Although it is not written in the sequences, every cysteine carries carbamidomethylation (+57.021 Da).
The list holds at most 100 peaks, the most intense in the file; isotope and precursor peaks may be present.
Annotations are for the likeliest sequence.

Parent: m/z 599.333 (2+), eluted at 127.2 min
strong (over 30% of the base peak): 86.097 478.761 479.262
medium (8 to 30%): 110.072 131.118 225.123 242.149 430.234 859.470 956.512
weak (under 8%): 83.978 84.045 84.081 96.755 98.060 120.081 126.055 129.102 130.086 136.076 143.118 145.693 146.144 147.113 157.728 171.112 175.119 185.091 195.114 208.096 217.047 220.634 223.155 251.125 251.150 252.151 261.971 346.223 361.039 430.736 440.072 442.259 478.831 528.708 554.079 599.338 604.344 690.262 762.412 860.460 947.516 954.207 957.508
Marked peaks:
- 175.12: y1
- 604.34: y6
- 762.41: y8
- 859.47: y9
- 430.23: y9++
- 956.51: y10
- 478.76: y10++
- 242.15: b2
- 225.12: b2-NH3
- 185.09: int PS
- 195.11: int PP
- 84.05: Q-NH3 immonium
- 86.10: L/I immonium
- 430.74: y9++ 13C
- 479.26: y10++ 13C
- 957.51: y10 13C
First choice: LQPPSASSLAAR (90%)
Chemical formula: C51H88N16O17 | Calculated monoisotopic mass: 1196.6513 Da | Share of listed intensity explained: 73% | Protein: VHS domain-containing protein (TRIADDRAFT_52898, B3RMR6) | Location: 634-645

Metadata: Origin (species): Trichoplax sp. H2. Sample details: material: whole animals. The proteins underwent trypsin digestion. Precursors were fragmented using HCD; instrument: Q Exactive.